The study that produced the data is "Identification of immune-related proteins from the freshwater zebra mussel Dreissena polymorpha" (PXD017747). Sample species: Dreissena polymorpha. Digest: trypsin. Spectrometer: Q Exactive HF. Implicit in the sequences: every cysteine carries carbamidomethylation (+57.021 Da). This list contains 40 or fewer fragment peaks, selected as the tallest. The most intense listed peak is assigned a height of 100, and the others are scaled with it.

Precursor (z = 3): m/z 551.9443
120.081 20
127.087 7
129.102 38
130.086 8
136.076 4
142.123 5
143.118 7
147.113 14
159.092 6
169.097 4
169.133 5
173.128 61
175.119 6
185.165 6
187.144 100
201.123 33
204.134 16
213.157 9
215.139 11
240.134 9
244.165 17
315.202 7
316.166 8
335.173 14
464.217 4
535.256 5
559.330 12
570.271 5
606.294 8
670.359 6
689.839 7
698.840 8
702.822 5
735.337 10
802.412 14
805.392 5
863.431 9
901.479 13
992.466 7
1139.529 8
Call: [+43.0058]-TIEKFEKEAAEMGK
Assignment confidence: fair
Lower-ranked matches: TIEK[+43.0058]FEKEAAEMGK [speculative]
Peak identities (best match): {"y1": 147.113, "y2": 204.134, "y3": 335.173, "y4": 464.217, "y5": 535.256, "y6": 606.294, "y7": 735.337, "y8": 863.431, "y9": 992.466, "y10": 1139.529, "y10^2+": 570.271, "y12^2+": 698.840, "y1-H2O": 129.102, "y1-NH3": 130.086, "y12-H2O^2+": 689.839, "b2-H2O": 240.134, "b7-H2O": 901.479, "Imm-F": 120.081}